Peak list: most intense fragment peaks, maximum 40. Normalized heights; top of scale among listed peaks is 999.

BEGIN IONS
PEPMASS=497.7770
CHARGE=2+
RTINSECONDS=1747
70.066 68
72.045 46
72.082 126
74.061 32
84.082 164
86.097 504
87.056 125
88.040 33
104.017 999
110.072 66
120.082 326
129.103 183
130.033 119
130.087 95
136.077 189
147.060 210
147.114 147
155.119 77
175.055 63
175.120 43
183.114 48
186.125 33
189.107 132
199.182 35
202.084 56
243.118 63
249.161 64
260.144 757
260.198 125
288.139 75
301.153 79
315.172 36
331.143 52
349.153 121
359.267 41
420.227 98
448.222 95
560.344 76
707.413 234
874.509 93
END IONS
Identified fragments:
72.082,immonium V
84.082,immonium K-NH3
86.097,immonium L/I
87.056,immonium N
120.082,immonium F
129.103,y1-H2O
130.087,y1-NH3
147.060,a1
147.114,y1
202.084,internal SN
260.144,a2
260.198,y2
288.139,b2
301.153,internal SNV
331.143,internal FSN-H2O
349.153,internal FSN
359.267,y3
448.222,internal FSNV
560.344,y5
707.413,y6
First choice: C(+71.04)IFSNVLK
Probability correct: 40%

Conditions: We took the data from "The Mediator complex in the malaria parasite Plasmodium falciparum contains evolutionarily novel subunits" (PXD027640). Organism(s): Plasmodium falciparum 3D7. Conditions of this sample: strain: 3D7; genotype: PfMed31 HA-tagged; treatment: bait: PfMed31-HA. The proteins had been digested by trypsin. The data come from Q Exactive.